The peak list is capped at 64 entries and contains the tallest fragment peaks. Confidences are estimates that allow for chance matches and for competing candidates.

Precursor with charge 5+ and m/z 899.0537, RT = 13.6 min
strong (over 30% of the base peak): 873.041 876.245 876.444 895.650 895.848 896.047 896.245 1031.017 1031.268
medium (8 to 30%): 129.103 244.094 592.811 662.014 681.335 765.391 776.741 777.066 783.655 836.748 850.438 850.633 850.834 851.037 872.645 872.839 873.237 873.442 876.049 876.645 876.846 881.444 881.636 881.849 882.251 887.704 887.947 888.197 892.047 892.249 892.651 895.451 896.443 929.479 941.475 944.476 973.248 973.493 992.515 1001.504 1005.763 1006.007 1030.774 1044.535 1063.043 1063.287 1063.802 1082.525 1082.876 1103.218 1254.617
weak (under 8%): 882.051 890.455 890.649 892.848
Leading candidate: DQKTEKVDSKSDKSEQKSDKSEPKSEKTEHRSERAETKA
Conf.: 0.60
Precursor neutral mass: 4490.232 Da
Peak labels:
* 895.848 = precursor-17(5+) iso1
* 896.047 = precursor-17(5+) iso2
* 896.245 = precursor-17(5+) iso3
* 895.650 = precursor-17(5+)
* 876.245 = y38(5+) iso1
* 876.444 = y38(5+) iso2
* 895.451 = precursor-18(5+)
* 592.811 = y10(2+)
* 992.515 = y17(2+)
* 850.633 = y37(5+) iso1
* 851.037 = y37(5+) iso3
* 850.834 = y37(5+) iso2
* 876.645 = y38(5+) iso3
* 876.049 = y38(5+)
* 662.014 = y17(3+)
* 873.442 = y8-18
* 944.476 = b8
* 836.748 = b22(3+)
* 1103.218 = b29(3+)
* 244.094 = b2
* 1001.504 = y26(3+)
* 929.479 = y24(3+)
* 850.438 = y37(5+)
* 1254.617 = b22(2+)
* 1082.525 = b19(2+)
* 776.741 = y20(3+)
* 681.335 = b12(2+)

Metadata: The sample was sourced from Trichoplusia ni. Sample conditions: strain: High Five cells; material: purified recombinant human UBR4/KCMF1/CALM1 complex with copurified insect proteins; extract: HisTrap affinity and size-exclusion purification. Digested with Asp-N. Instrument: Orbitrap Exploris 480, HCD.